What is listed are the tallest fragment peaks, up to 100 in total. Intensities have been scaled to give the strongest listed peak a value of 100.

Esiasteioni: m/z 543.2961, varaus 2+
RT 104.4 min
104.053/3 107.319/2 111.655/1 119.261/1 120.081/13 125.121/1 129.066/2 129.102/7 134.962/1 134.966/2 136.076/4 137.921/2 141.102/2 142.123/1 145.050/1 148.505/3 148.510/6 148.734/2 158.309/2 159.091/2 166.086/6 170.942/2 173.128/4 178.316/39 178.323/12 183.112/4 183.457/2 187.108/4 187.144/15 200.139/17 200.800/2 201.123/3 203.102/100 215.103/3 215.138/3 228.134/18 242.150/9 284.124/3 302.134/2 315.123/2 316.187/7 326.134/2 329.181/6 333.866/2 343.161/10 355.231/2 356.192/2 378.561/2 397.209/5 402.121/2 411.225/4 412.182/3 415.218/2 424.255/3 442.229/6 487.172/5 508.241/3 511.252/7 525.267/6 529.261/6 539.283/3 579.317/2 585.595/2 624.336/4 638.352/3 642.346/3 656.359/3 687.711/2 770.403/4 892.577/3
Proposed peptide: NLDVSIQLPS
Confidence in the match: tentative, 50%
Lower-ranked matches: NLDVSLQLPS, tentative, 50%
Leucine and isoleucine cannot be told apart here.
Interpreted peaks, assuming the first:
173.128	int. SI-CO
183.112	int. SI-H2O
187.108	int. VS
200.139	a2
201.123	int. SI
203.102	y2
215.103	int. DV
228.134	b2
242.150	int. IQ
284.124	int. DVS-H2O
302.134	int. DVS
316.187	y3
326.134	b3-NH3
329.181	int. SIQ
343.161	b3
355.231	int. IQL
415.218	int. LDVS
442.229	b4
511.252	b5-H2O
529.261	b5
624.336	b6-H2O
642.346	b6
770.403	b7

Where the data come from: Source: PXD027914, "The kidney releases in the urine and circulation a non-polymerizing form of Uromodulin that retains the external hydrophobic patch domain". Material from Homo sapiens was analysed. Recorded for this sample: method: Orbitrap Fusion Lumos, chymotrypsin digest, EThcD. Peptides were generated by digestion with chymotrypsin. The peptide ions were fragmented by HCD.